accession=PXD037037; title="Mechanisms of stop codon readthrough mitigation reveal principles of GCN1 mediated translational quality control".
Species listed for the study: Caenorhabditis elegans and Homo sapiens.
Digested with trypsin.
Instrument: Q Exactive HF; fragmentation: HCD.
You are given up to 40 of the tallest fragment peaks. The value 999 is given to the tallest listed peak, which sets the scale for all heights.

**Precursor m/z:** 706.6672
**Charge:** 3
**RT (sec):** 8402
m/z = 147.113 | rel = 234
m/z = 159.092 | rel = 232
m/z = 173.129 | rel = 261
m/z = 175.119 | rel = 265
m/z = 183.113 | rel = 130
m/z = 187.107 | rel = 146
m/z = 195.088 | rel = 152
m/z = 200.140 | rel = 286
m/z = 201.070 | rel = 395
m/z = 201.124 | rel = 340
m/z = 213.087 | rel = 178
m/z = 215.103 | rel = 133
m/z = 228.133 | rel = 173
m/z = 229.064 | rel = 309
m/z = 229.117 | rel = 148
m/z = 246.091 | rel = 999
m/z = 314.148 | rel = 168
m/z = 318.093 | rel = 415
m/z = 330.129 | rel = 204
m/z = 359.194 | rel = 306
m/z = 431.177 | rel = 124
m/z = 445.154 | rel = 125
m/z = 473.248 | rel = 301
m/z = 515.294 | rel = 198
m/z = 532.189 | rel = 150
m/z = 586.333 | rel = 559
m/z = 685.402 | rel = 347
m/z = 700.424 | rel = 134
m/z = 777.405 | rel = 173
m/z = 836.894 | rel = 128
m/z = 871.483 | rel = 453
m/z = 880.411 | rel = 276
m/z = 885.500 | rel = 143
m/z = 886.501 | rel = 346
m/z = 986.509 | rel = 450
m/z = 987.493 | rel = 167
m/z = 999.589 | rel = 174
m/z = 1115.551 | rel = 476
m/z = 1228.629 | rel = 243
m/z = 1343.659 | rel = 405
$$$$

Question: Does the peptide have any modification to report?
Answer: None to report.

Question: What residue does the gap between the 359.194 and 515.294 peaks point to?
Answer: The two peaks differ by 156.100; this matches arginine (R), residue mass 156.101.

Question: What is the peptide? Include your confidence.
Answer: MNLSDDVDLEDWVARPDK
P(correct): 99%

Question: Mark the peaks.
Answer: 147.11 -> y1, 359.19 -> y3, 515.29 -> y4, 586.33 -> y5, 685.40 -> y6, 871.48 -> y7, 986.51 -> y8, 1115.55 -> y9, 1228.63 -> y10, 1343.66 -> y11, 836.89 -> y14++, 246.09 -> b2, 880.41 -> b15++, 229.06 -> b2-NH3, 173.13 -> internal-LS-CO, 183.11 -> internal-LS-H2O, 187.11 -> internal-DV-CO, 200.14 -> internal-NL-CO, 201.12 -> internal-LS, 213.09 -> internal-PD, 215.10 -> internal-DV, 228.13 -> internal-NL, 229.12 -> internal-DL, 318.09 -> internal-SDD, 330.13 -> internal-DDV, 431.18 -> internal-LSDD, 159.09 -> immonium W

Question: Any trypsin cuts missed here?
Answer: There are none.